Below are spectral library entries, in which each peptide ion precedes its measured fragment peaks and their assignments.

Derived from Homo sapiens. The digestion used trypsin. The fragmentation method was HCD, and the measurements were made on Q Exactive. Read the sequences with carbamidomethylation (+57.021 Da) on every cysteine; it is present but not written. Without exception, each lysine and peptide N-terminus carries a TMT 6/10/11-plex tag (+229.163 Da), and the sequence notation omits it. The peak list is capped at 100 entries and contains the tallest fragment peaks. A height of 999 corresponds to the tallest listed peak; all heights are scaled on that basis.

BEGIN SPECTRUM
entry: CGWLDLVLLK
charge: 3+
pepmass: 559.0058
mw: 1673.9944
Ion m/z | rel. int. | Annotation
861.414 | 999 | b(5)
376.276 | 537 | y(1)
489.361 | 465 | y(2)
602.445 | 332 | y(3)
633.303 | 263 | b(3)
974.498 | 244 | b(6)
230.171 | 187 | cleaved tag
248.181 | 119 | 
447.223 | 92 | b(2)
605.308 | 88 | a(3)
746.386 | 79 | b(4)
229.119 | 67 | internal-LD
390.202 | 64 | b(1)
701.515 | 55 | y(4)
317.155 | 52 | 
303.157 | 52 | 
1073.565 | 47 | b(7)
627.405 | 46 | 
946.503 | 45 | a(6)
185.165 | 43 | internal-LV-CO
120.081 | 40 | 
199.181 | 36 | 
201.124 | 32 | internal-LD-CO
543.336 | 31 | 
473.329 | 27 | 
726.473 | 26 | 
213.160 | 26 | internal-LV
860.410 | 25 | 
617.327 | 23 | 
373.697 | 22 | 
362.207 | 20 | a(1)
580.367 | 20 | 
488.360 | 20 | 
375.274 | 19 | 
711.424 | 18 | 
159.092 | 18 | W immonium
789.426 | 16 | 
343.254 | 16 | 
331.255 | 15 | 
718.394 | 15 | a(4)
END SPECTRUM
Probability: 0.99

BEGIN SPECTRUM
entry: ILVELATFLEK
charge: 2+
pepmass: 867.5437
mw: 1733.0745
Ion m/z | rel. int. | Annotation
230.170 | 999 | cleaved tag
456.338 | 687 | b(2)
343.254 | 642 | b(1)
684.450 | 634 | b(4)
376.275 | 400 | y(1)
315.260 | 377 | a(1)
555.406 | 352 | b(3)
937.559 | 274 | y(6)
797.537 | 225 | b(5)
1179.682 | 206 | y(8)
765.472 | 192 | y(4)
618.403 | 191 | y(3)
505.318 | 162 | y(2)
951.605 | 145 | b(7)-H2O
1576.945 | 133 | 
1050.641 | 132 | y(7)
1391.834 | 72 | y(10)
1278.744 | 70 | y(9)
342.271 | 69 | 
428.344 | 69 | a(2)
1098.677 | 69 | b(8)-H2O
656.456 | 57 | a(4)
1311.363 | 56 | 
229.168 | 54 | 
188.159 | 52 | 
969.624 | 51 | b(7)
1161.677 | 48 | y(8)-H2O
176.159 | 48 | 
513.924 | 48 | 
1232.871 | 46 | 
417.853 | 46 | 
342.203 | 41 | internal-LVE
368.108 | 40 | 
524.874 | 39 | 
319.833 | 37 | 
195.127 | 36 | 
430.350 | 35 | 
340.821 | 34 | 
306.838 | 33 | 
175.156 | 31 | 
138.326 | 31 | 
250.138 | 31 | 
361.432 | 30 | 
355.155 | 30 | 
220.684 | 29 | 
178.264 | 28 | 
163.197 | 28 | 
141.964 | 23 | 
138.971 | 22 | 
147.064 | 22 | 
156.751 | 22 | 
136.428 | 21 | 
138.321 | 20 | 
120.081 | 19 | F immonium
122.641 | 18 | 
120.948 | 18 | 
END SPECTRUM
Probability: 0.99

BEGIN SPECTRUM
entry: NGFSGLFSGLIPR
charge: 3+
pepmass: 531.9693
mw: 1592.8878
Ion m/z | rel. int. | Annotation
692.356 | 999 | b(5)
120.081 | 900 | F immonium
642.393 | 622 | y(6)
555.361 | 426 | y(5)
255.145 | 358 | y(2)-NH3
805.440 | 319 | b(6)
777.445 | 317 | a(6)
272.171 | 309 | y(2)
789.462 | 258 | y(7)
635.335 | 257 | b(4)
401.234 | 255 | b(2)
548.303 | 193 | b(3)
175.119 | 144 | y(1)
520.308 | 135 | a(3)
385.256 | 131 | y(3)
258.145 | 131 | internal-SGL
664.362 | 103 | a(5)
230.170 | 103 | cleaved tag
344.213 | 98 | b(1)
498.340 | 97 | y(4)
674.347 | 96 | b(5)-H2O
309.166 | 90 | 
607.340 | 70 | a(4)
617.325 | 62 | b(4)-H2O
207.113 | 62 | internal-FS-CO
140.082 | 58 | 
365.239 | 54 | 
638.841 | 53 | 
274.118 | 52 | internal-GFS-H2O
260.657 | 43 | 
158.092 | 42 | y(1)-NH3
691.354 | 40 | 
235.107 | 40 | internal-FS
292.129 | 36 | internal-GFS
377.218 | 35 | 
771.452 | 35 | y(7)-H2O
252.144 | 33 | 
300.652 | 32 | 
373.240 | 32 | a(2)
162.091 | 32 | 
212.139 | 31 | 
589.325 | 30 | 
248.181 | 30 | 
652.377 | 30 | 
662.346 | 29 | 
143.118 | 28 | 
316.218 | 28 | a(1)
585.381 | 28 | 
605.387 | 27 | 
230.150 | 26 | 
472.296 | 25 | 
217.097 | 25 | internal-FS-H2O
405.213 | 24 | internal-FSGL
368.229 | 24 | y(3)-NH3
624.383 | 23 | y(6)-H2O
1096.562 | 23 | b(9)
603.322 | 23 | 
646.350 | 22 | 
254.160 | 21 | y(2)-H2O
233.165 | 20 | 
337.675 | 20 | 
251.652 | 18 | 
120.085 | 13 | 
213.123 | 12 | 
199.180 | 12 | 
300.160 | 12 | 
376.276 | 11 | 
523.343 | 11 | 
555.405 | 11 | 
145.061 | 11 | internal-SG
648.365 | 10 | 
555.317 | 10 | 
804.438 | 10 | 
END SPECTRUM
Probability: 0.99

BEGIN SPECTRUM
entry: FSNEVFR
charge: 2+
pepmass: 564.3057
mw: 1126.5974
Ion m/z | rel. int. | Annotation
230.170 | 999 | cleaved tag
120.081 | 931 | F immonium
707.357 | 776 | b(4)
175.119 | 535 | y(1)
414.291 | 519 | 
970.481 | 413 | 
578.314 | 368 | b(3)
343.254 | 347 | 
354.214 | 344 | 
543.334 | 325 | 
973.486 | 282 | 
679.361 | 277 | a(4)
657.377 | 260 | 
158.092 | 226 | y(1)-NH3
376.276 | 219 | 
806.422 | 190 | b(5)
969.477 | 189 | 
305.161 | 189 | y(2)-NH3
751.374 | 187 | y(6)
248.181 | 173 | 
377.239 | 167 | b(1)
315.259 | 164 | 
298.096 | 156 | 
310.225 | 149 | 
190.098 | 144 | 
515.340 | 132 | 
716.377 | 123 | 
715.373 | 123 | 
508.262 | 121 | 
898.439 | 120 | 
232.111 | 114 | 
133.043 | 111 | 
322.187 | 108 | y(2)
421.255 | 107 | y(3)
188.160 | 104 | 
223.155 | 96 | 
562.357 | 94 | 
778.431 | 88 | a(5)
970.631 | 87 | 
464.270 | 84 | b(2)
349.244 | 82 | a(1)
955.465 | 82 | 
186.153 | 80 | 
766.920 | 79 | 
829.462 | 76 | 
543.292 | 74 | 
331.124 | 74 | internal-SNE
644.335 | 73 | 
639.407 | 70 | 
251.150 | 46 | 
688.455 | 46 | 
397.166 | 46 | 
365.239 | 46 | 
328.130 | 46 | 
386.298 | 40 | 
159.092 | 39 | 
136.076 | 39 | 
298.187 | 37 | 
629.381 | 37 | 
341.197 | 37 | 
176.160 | 37 | 
828.459 | 37 | 
969.628 | 36 | 
202.082 | 35 | 
371.239 | 34 | 
253.075 | 34 | 
281.070 | 34 | 
217.097 | 33 | 
430.194 | 32 | internal-SNEV
197.128 | 32 | 
260.106 | 31 | 
294.182 | 31 | 
617.423 | 31 | 
219.148 | 30 | 
766.422 | 30 | 
898.589 | 30 | 
529.200 | 29 | 
1114.127 | 29 | 
343.163 | 29 | internal-NEV
858.771 | 29 | 
293.197 | 28 | 
229.167 | 28 | 
555.800 | 27 | 
1047.529 | 27 | 
494.770 | 26 | 
411.181 | 26 | 
354.181 | 26 | 
173.150 | 26 | 
420.136 | 26 | 
515.304 | 25 | 
165.102 | 24 | 
734.348 | 24 | y(6)-NH3
308.106 | 23 | 
508.437 | 22 | 
178.134 | 22 | 
558.288 | 22 | 
432.152 | 22 | 
273.168 | 21 | 
120.085 | 20 | 
387.917 | 20 | 
END SPECTRUM
Probability: 0.99

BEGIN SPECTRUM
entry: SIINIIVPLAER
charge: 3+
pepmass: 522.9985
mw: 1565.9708
Ion m/z | rel. int. | Annotation
657.413 | 999 | b(4)
585.336 | 596 | y(5)
770.497 | 348 | b(5)
430.286 | 343 | b(2)
543.370 | 331 | b(3)
684.403 | 235 | y(6)
175.119 | 216 | y(1)
183.149 | 148 | internal-PL-CO
317.202 | 146 | b(1)
301.058 | 122 | 
488.283 | 116 | y(4)
211.144 | 109 | internal-PL
797.489 | 105 | y(7)
375.198 | 103 | y(3)
293.172 | 96 | y(5)++
742.504 | 95 | a(5)
230.170 | 92 | cleaved tag
402.292 | 89 | a(2)
629.418 | 88 | a(4)
568.307 | 77 | y(5)-NH3
282.181 | 73 | internal-PLA
358.172 | 67 | y(3)-NH3
376.276 | 54 | 
411.224 | 49 | internal-PLAE
299.061 | 47 | 
158.093 | 45 | y(1)-NH3
201.087 | 44 | internal-AE
303.055 | 44 | 
883.582 | 40 | b(6)
248.180 | 34 | 
289.207 | 33 | a(1)
167.055 | 33 | 
197.129 | 32 | internal-VP
169.052 | 30 | 
515.375 | 29 | a(3)
460.260 | 29 | 
287.134 | 28 | y(2)-NH3
120.081 | 27 | 
667.378 | 27 | y(6)-NH3
346.974 | 24 | 
656.412 | 24 | 
340.161 | 15 | 
185.129 | 15 | internal-LA
666.392 | 15 | y(6)-H2O
489.360 | 14 | 
269.125 | 14 | 
567.322 | 14 | y(5)-H2O
228.134 | 13 | internal-IN
573.345 | 13 | 
173.092 | 13 | internal-AE-CO
418.995 | 13 | 
169.133 | 12 | internal-VP-CO
304.162 | 12 | y(2)
613.423 | 12 | 
639.403 | 11 | b(4)-H2O
329.210 | 11 | 
769.498 | 11 | 
225.043 | 11 | 
200.140 | 10 | internal-IN-CO
525.304 | 10 | 
END SPECTRUM
Probability: 0.99